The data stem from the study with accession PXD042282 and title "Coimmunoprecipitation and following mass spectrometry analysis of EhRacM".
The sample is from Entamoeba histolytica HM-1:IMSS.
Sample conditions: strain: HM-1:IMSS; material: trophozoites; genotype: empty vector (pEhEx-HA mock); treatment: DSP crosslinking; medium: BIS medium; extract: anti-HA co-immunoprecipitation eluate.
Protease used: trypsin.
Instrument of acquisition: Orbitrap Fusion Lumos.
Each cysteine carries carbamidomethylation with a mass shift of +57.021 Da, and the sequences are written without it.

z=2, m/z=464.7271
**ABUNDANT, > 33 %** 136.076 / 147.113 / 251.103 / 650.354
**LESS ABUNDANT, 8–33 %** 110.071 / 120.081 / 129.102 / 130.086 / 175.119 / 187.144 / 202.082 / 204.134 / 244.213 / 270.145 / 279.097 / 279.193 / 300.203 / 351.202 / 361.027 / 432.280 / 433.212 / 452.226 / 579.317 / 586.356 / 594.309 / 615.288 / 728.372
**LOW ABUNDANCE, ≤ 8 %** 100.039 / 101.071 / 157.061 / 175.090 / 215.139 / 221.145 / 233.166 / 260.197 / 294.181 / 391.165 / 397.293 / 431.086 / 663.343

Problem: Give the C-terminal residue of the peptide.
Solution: It is lysine (K).

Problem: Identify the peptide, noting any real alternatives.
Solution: DYAM[+15.9949]TAIK
Chance of being right: 99%

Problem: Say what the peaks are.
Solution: 147.113 = y1 | 260.197 = y2 | 432.280 = y4 | 579.317 = y5 | 650.354 = y6 | 279.097 = b2 | 129.102 = y1-H2O | 130.086 = y1-NH3 | 586.356 = y6-CH4SO | 251.103 = a2 | 391.165 = internal AM[+15.9949]TA | 433.212 = internal M[+15.9949]TAI | 136.076 = Imm-Y

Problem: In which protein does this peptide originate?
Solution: Ribonuclease, putative (EHI_169300, C4M247), residues 141 to 148 (shared; other genes: 1).

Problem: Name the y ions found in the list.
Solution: y1, y2, y4, y5 and y6.

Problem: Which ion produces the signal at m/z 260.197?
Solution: m/z 260.197 is due to y2, that is, the last 2 residues (IK), charge 1+.

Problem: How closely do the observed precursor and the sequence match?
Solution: We calculate m/z 464.7259, so the error is +2.7 ppm.